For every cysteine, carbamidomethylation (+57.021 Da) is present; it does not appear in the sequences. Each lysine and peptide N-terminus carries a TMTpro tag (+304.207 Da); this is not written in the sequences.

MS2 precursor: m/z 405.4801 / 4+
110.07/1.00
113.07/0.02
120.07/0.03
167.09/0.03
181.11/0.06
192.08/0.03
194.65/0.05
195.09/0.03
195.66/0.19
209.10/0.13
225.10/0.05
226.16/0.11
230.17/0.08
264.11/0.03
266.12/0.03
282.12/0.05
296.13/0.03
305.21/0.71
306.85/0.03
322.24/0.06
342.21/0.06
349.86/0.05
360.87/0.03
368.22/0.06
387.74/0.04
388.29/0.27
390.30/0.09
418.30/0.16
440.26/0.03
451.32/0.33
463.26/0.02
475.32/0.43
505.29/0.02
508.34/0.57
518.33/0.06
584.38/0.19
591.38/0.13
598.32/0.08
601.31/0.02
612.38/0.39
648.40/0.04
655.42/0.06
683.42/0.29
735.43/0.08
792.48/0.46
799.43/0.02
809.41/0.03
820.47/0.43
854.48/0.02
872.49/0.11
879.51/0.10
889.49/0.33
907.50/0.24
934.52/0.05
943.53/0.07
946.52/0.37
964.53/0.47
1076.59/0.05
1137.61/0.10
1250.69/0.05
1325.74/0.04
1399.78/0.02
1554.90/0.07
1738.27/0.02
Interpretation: IGHAHSGM(+15.99)GK
Posterior probability: 0.99
Mods: oxidation on M8
Formula: C57[13C]14H117N17[15N]4O19S
Calculated mass: 1617.8906 Da
Protein's organism: Rattus norvegicus
Neutral mass: 1617.891 Da
Order taken from the database: none
Fragment ions: [(110.07, "imm(H)"), (305.21, "cleaved tag"), (508.34, "y2"), (964.53, "b7"), (792.48, "a5"), (820.47, "b5"), (475.32, "b2"), (612.38, "b3"), (946.52, "b7-H2O"), (889.49, "b6-H2O"), (451.32, "y1"), (683.42, "b4"), (907.50, "b6"), (584.38, "a3"), (418.30, "b1"), (209.10, "internal HA"), (591.38, "y3-CH4SO"), (872.49, "y6-CH4SO"), (226.16, "y1++"), (1137.61, "y9-CH4SO"), (879.51, "a6"), (390.30, "a1"), (735.43, "y5-CH4SO"), (943.53, "y7-CH4SO"), (655.42, "a4"), (342.21, "b4++"), (181.11, "internal HA-CO"), (282.12, "internal HSG"), (225.10, "internal HS"), (648.40, "y4-CH4SO"), (266.12, "internal GHA"), (195.09, "internal GH"), (296.13, "internal AHS"), (264.11, "internal HSG-H2O"), (167.09, "internal GH-CO"), (799.43, "y5"), (601.31, "y9++")]

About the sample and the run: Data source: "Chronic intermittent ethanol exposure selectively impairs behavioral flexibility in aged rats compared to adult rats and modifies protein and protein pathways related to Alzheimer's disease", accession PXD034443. The sample was taken from Rattus norvegicus. Recorded for this sample: material: hippocampus; time: young adult (8 weeks old at start); extract: phosphopeptide enrichment; tmt mix: ethanol gavage and water gavage rats; fraction: 3. Protease: trypsin. Data were collected on Q Exactive HF.